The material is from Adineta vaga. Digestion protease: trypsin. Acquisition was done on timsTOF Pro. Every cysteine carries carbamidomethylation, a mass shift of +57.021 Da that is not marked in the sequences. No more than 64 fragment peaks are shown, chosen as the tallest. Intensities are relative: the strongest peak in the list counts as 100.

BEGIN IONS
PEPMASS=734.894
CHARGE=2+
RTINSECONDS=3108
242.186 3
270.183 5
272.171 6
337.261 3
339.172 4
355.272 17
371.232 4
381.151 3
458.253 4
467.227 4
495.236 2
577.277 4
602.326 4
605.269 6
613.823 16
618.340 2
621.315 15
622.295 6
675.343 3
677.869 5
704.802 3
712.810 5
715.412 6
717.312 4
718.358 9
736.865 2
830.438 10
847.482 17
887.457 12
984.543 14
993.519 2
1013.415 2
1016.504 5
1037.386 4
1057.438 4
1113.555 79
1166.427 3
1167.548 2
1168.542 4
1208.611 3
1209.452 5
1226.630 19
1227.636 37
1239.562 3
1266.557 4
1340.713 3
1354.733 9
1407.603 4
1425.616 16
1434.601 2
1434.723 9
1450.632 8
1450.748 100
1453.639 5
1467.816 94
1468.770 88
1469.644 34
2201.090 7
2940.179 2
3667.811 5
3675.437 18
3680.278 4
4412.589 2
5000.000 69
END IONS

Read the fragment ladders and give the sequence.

The precursor at m/z 734.894, charge 2+, has a neutral mass of 1467.773 Da.

The y ions, taken from the C-terminus, build up from water plus a proton (19.018):
y2 272.171: +253.153 = perhaps P + R (order unknown)
y3 458.253: +186.082 = W
y4 621.315: +163.062 = Y
y6 847.482: +226.167 = tentatively L/I + L/I
y7 984.543: +137.061 = H
y9 1227.636: +243.093 = perhaps D + Q, or E + N, or G + W (order unknown)
y10 1340.713: +113.077 = L/I
From: last y ion; to: whole peptide (MH+); difference: 128.07 = Q

These singly charged ions give only part of the sequence: QL<243.093>H<226.167>YW<253.153>. I and L are not distinguished.

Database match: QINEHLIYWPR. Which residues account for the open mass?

NE accounts for the 243.093 gap (calc. 243.086).
LI accounts for the 226.167 gap (calc. 226.168).
PR accounts for the 253.153 gap (calc. 253.154).
Total: 1467.762 Da calculated, 1467.773 Da from the precursor.

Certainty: 0.99
Identified fragments: [(272.171, "y2"), (458.253, "y3"), (467.227, "b4-18"), (605.269, "b5-17"), (621.315, "y4"), (622.295, "b5"), (718.358, "b6-17"), (847.482, "y6"), (984.543, "y7"), (993.519, "b8-18"), (1227.636, "y9"), (1340.713, "y10"), (1468.770, "precursor")]